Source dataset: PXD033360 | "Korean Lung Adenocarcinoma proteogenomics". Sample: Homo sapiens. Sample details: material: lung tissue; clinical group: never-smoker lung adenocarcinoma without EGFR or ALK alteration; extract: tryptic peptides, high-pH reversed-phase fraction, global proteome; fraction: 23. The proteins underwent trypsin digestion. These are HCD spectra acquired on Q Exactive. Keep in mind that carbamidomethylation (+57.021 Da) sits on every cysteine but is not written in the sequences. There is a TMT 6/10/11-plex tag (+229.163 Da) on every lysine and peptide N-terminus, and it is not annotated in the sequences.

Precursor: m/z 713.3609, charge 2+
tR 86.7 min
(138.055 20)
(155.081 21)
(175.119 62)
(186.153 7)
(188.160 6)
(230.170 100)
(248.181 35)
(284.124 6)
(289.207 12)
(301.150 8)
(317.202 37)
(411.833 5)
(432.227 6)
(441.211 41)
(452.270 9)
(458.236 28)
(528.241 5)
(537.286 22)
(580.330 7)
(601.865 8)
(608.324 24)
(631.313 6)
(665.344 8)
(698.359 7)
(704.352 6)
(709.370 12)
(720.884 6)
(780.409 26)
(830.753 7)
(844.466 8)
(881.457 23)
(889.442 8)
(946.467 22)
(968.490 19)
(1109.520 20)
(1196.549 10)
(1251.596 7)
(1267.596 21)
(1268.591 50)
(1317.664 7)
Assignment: SYGATATSPGER
Conf.: confident
Molecular formula: C57[13C]4H97N16[15N]O22
Theoretical neutral mass: 1424.7099 Da
Precursor mass error: -1.8 ppm
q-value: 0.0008
Protein: Adenosine 3'-phospho 5'-phosphosulfate transporter 1 (SLC35B2, Q8TB61)
Species: Homo sapiens
Neutral mass: 1424.707 Da
Fragment matches: 230.170 is whole tag, 175.119 is y(1), 441.211 is y(4)-NH3, 317.202 is b(1), 458.236 is y(4), 780.409 is b(6), 608.324 is b(4), 881.457 is b(7), 946.467 is y(10), 537.286 is b(3), 155.081 is int. PG, 1109.520 is y(11), 968.490 is b(8), 289.207 is a(1), 709.370 is b(5), 452.270 is a(2), 889.442 is y(9), 301.150 is int. GATA, 1251.596 is b(11), 580.330 is a(4), 284.124 is int. PGE, 704.352 is precursor-H2O++, 528.241 is y(5)-NH3